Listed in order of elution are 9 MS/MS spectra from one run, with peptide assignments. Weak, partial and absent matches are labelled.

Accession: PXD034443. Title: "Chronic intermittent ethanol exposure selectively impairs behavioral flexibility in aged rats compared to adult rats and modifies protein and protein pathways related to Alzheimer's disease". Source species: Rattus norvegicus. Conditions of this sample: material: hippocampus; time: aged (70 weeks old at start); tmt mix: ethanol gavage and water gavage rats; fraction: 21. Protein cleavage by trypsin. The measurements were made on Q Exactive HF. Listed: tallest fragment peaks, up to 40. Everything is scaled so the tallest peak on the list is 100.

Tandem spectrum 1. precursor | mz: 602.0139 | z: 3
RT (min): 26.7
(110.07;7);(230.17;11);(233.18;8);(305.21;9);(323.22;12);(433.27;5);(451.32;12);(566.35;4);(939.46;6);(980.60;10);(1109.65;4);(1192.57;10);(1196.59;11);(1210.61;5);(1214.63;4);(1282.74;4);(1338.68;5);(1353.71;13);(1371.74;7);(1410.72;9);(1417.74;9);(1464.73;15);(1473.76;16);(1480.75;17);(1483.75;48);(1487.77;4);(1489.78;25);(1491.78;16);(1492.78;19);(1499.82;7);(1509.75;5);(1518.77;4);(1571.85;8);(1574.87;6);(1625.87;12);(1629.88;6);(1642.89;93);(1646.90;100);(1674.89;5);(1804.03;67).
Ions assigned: 305.21 intact tag | 433.27 b1 | 451.32 y1 | 566.35 y2 | 939.46 y5 | 980.60 b3 | 1109.65 b4 | 1353.71 b6 | 1804.03 precursor
ID: (+304.21)-QK(+304.21)DEEDK(+304.21)
ID confidence: 90%
PTMs: a TMTpro tag on the N-terminus, a TMTpro tag on K2 and a TMTpro tag on K7; Monoisotopic mass: 1803.0196 Da; Share of listed intensity explained: 20%; Bond coverage: 6 of 6; Order taken from the database: none

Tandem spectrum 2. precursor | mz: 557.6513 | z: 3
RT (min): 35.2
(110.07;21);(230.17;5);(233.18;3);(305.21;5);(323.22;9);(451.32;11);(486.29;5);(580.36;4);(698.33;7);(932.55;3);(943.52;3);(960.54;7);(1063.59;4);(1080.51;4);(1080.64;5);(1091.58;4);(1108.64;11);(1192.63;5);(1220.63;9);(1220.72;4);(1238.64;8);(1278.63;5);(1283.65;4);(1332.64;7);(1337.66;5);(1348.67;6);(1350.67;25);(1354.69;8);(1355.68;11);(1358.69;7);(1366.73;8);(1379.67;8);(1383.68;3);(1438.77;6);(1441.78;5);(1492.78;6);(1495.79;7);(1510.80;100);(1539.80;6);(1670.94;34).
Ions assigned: 305.21 intact tag | 451.32 y1 | 580.36 y2 | 932.55 a5 | 943.52 b5-NH3 | 960.54 b5 | 1063.59 a6 | 1080.51 y6-NH3 | 1091.58 b6 | 1192.63 a7 | 1220.63 b7 | 1670.94 precursor
ID: (+304.21)-RIQEEMEK(+304.21)
ID confidence: 90%
PTMs: a TMTpro tag on the N-terminus and a TMTpro tag on K8; Monoisotopic mass: 1669.9318 Da; Share of listed intensity explained: 23%; Bond coverage: 3 of 7; Order taken from the database: R1-E5

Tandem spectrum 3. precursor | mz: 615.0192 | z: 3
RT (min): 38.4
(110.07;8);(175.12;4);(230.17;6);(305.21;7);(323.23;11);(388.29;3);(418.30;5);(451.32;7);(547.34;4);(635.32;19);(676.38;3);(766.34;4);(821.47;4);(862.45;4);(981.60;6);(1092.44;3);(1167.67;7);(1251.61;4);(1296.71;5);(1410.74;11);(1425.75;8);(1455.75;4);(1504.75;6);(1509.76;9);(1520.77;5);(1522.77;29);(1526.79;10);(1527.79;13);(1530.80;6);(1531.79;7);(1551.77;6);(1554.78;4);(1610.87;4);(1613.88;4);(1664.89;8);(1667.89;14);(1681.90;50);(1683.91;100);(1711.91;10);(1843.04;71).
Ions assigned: 305.21 intact tag | 418.30 b1 | 451.32 y1 | 547.34 b2 | 676.38 b3 | 862.45 b5 | 981.60 y6 | 1167.67 y8 | 1296.71 y9 | 1425.75 y10 | 1843.04 precursor
ID: (+304.21)-LEEGESSSLRK(+304.21)
ID confidence: 90%
PTMs: a TMTpro tag on the N-terminus and a TMTpro tag on K11; Monoisotopic mass: 1842.0344 Da; Share of listed intensity explained: 26%; Bond coverage: 5 of 10; Order taken from the database: G4-E5, S6-R10

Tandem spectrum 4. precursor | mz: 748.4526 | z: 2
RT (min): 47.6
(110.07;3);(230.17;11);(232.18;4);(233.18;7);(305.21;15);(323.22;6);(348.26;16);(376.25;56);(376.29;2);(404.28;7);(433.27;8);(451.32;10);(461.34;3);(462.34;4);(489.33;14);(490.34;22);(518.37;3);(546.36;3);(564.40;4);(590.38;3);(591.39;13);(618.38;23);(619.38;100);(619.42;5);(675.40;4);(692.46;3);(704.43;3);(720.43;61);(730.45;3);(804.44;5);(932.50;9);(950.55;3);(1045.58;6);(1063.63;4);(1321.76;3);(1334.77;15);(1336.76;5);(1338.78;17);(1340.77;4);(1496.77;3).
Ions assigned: 305.21 intact tag | 433.27 b1 | 451.32 y1 | 546.36 b2 | 564.40 y2 | 675.40 b3 | 692.46 y3 | 804.44 b4 | 932.50 b5 | 950.55 y5 | 1045.58 b6 | 1063.63 y6
ID: (+304.21)-QIEEQIK(+304.21)
ID confidence: 45%
Alternative assignments: (+304.21)-QLEEQLK(+304.21), 45%

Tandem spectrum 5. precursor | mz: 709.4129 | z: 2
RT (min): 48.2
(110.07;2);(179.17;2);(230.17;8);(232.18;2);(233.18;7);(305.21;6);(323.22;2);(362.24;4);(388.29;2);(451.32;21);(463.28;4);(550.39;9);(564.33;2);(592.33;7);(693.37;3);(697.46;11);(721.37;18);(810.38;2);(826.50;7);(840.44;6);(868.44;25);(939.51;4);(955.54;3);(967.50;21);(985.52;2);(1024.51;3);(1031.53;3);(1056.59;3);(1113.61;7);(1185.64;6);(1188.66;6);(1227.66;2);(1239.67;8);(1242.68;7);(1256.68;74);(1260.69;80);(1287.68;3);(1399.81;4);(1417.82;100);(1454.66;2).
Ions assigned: 305.21 intact tag | 362.24 b1 | 451.32 y1 | 463.28 b2 | 550.39 y2 | 564.33 a3 | 592.33 b3 | 693.37 a4 | 697.46 y3 | 721.37 b4 | 826.50 y4 | 840.44 a5 | 868.44 b5 | 939.51 a6 | 955.54 y5 | 967.50 b6 | 1056.59 y6 | 1417.82 precursor
ID: (+304.21)-GTEEFVK(+304.21)
ID confidence: 99%
PTMs: a TMTpro tag on the N-terminus and a TMTpro tag on K7; Monoisotopic mass: 1416.8110 Da; Share of listed intensity explained: 52%; Bond coverage: 6 of 6; Order taken from the database: none

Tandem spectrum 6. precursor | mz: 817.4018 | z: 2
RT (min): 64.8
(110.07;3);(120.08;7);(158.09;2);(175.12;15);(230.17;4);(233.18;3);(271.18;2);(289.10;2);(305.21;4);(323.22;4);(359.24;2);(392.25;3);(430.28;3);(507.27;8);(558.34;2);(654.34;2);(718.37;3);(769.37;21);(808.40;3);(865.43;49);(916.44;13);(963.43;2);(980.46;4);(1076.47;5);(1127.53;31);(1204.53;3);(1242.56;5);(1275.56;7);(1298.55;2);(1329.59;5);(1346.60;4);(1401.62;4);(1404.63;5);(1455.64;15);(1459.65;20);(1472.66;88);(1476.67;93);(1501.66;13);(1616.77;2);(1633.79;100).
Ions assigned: 120.08 Imm-F | 158.09 y1-NH3 | 175.12 y1 | 271.18 y2-NH3 | 305.21 intact tag | 359.24 y3 | 392.25 b1 | 430.28 y4 | 507.27 b2 | 558.34 y5 | 654.34 b3 | 718.37 y6 | 769.37 b4 | 808.40 precursor-H2O^2+ | 865.43 y7 | 916.44 b5 | 963.43 y8-NH3 | 980.46 y8 | 1076.47 b6 | 1127.53 y9 | 1204.53 b7 | 1242.56 y10 | 1275.56 b8 | 1346.60 b9 | 1633.79 precursor
ID: (+304.21)-SDFDFC(+57.02)QAAIR
ID confidence: 99%
PTMs: a TMTpro tag on the N-terminus and carbamidomethylation on C6; Monoisotopic mass: 1632.7891 Da; Share of listed intensity explained: 53%; Bond coverage: 10 of 10; Order taken from the database: none

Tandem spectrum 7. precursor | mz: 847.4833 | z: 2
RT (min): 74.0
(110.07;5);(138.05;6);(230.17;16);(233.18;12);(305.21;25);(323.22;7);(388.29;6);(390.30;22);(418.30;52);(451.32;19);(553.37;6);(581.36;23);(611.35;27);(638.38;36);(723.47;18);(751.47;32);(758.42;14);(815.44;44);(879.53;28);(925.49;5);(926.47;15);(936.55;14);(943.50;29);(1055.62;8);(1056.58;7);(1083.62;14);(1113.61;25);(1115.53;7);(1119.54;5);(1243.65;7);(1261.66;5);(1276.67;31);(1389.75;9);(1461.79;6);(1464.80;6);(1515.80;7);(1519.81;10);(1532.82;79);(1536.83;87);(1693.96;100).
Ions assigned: 305.21 intact tag | 390.30 a1 | 418.30 b1 | 451.32 y1 | 553.37 a2 | 581.36 b2 | 611.35 y2 | 638.38 b3 | 723.47 a4 | 751.47 b4 | 758.42 y3 | 815.44 y4 | 879.53 b5 | 926.47 y5-NH3 | 936.55 b6 | 943.50 y5 | 1055.62 a7 | 1056.58 y6 | 1083.62 b7 | 1113.61 y7 | 1243.65 b8 | 1276.67 y8 | 1693.96 precursor
ID: (+304.21)-LYGIQGFC(+57.02)K(+304.21)
ID confidence: 99%
PTMs: a TMTpro tag on the N-terminus, carbamidomethylation on C8 and a TMTpro tag on K9; Monoisotopic mass: 1692.9518 Da; Share of listed intensity explained: 68%; Bond coverage: 8 of 8; Order taken from the database: none

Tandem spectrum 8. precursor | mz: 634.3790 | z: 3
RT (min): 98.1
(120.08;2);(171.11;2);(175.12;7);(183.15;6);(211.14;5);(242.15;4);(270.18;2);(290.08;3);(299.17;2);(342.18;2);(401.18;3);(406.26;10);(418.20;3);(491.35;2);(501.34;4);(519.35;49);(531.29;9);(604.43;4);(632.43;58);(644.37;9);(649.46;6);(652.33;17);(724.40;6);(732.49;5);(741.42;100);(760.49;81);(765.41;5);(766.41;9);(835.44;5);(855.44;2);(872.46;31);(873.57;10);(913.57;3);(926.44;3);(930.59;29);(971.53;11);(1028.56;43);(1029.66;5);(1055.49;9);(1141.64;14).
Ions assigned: 171.11 int IG | 175.12 y1 | 183.15 int PL-CO | 211.14 int PL | 242.15 int LQ | 270.18 int IGV | 299.17 int QIG | 342.18 int MPL | 401.18 y3-NH3 | 406.26 b1 | 418.20 y3 | 491.35 a2 | 501.34 b2-H2O | 519.35 b2 | 531.29 y4 | 604.43 a3 | 632.43 b3 | 644.37 y5 | 724.40 y6-NH3 | 732.49 a4 | 741.42 y6 | 760.49 b4 | 855.44 y7-NH3 | 872.46 y7 | 873.57 b5 | 913.57 b6-NH3 | 930.59 b6 | 971.53 y8 | 1028.56 y9 | 1029.66 b7 | 1141.64 y10
ID: (+304.21)-TLLQIGVMPLLNER
ID confidence: 99%
PTMs: a TMTpro tag on the N-terminus; Monoisotopic mass: 1900.1140 Da; Share of listed intensity explained: 90%; Bond coverage: 12 of 13; Order taken from the database: N12-E13

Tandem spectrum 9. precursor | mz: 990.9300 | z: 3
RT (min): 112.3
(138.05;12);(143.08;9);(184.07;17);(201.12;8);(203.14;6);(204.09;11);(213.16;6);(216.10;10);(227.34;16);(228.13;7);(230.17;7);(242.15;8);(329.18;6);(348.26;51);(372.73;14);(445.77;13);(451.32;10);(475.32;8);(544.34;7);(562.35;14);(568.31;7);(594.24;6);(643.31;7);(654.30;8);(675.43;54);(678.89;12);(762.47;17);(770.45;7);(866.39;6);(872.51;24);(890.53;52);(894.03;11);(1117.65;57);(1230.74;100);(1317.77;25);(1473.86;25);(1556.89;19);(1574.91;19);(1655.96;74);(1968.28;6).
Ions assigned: 143.08 int AA | 201.12 int LS | 203.14 y2 | 213.16 int VL | 216.10 int SQ | 228.13 int QV | 242.15 int QL | 329.18 int ISQ | 475.32 b2 | 544.34 b3-H2O | 562.35 b3 | 675.43 b4 | 762.47 b5 | 872.51 b6-H2O | 890.53 b6 | 1117.65 b8 | 1230.74 b9 | 1317.77 b10 | 1473.86 b12 | 1556.89 b13-H2O | 1574.91 b13 | 1655.96 b14-H2O
ID: (+304.21)-GLSISQVQLSGVTVLVLAVLSSAGLAAI
ID confidence: 90%
PTMs: a TMTpro tag on the N-terminus; Monoisotopic mass: 2969.7701 Da; Share of listed intensity explained: 71%; Bond coverage: 11 of 27; Order taken from the database: G1-L2, V7-Q8, G11-V12, V14-A26, A27-I28